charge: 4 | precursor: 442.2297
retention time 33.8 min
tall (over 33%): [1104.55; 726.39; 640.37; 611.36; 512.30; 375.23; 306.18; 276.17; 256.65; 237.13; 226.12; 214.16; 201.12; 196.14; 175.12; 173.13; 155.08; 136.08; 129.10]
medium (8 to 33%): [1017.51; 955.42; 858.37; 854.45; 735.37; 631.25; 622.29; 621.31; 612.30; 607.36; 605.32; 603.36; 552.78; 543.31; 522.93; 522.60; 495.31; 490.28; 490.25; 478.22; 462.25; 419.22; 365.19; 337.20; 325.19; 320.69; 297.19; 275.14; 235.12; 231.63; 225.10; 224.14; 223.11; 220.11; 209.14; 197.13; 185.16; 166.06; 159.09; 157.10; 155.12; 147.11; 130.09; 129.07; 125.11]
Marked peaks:
mz,ion
175.12,y1 +R
276.17,y2 +T
375.23,y3 +V
512.30,y4 +H
256.65,y4++
611.36,y5 +V
306.18,y5++
726.39,y6 +D
854.45,y7 +Q
1017.51,y8 +Y
1104.55,y9 +S
552.78,y9++
621.31,y10++ +H
490.25,y13+++ +GAV
522.60,y14+++ +P
201.12,b2 +LS
419.22,y7-NH3++
612.30,y10-H2O++
173.13,a2
129.07,internal-GA
155.08,internal-PG
209.14,internal-VH-CO
225.10,internal-HS
226.12,internal-PGA
237.13,internal-VH
325.19,internal-PGAV
365.19,internal-GAVH
462.25,internal-PGAVH
136.08,imm. Y
522.93,y14+++ isotope
Shortlist:
- LSPGAVHSYQDVHVTR - almost certain
Modified residues: none
Formula: C77H120N24O24
Error: -0.6 ppm
Bond coverage: 12 of 15
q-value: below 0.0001
Taxon: Dicentrarchus labrax
Residues the ladder does not order: L1-S2, G4-V6

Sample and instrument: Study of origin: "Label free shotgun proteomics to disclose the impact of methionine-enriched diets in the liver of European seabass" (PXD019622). Sample: Dicentrarchus labrax. Conditions of this sample: material: liver; time: 85 days of feeding. Enzymatic digestion was performed using trypsin. Spectra from Q Exactive.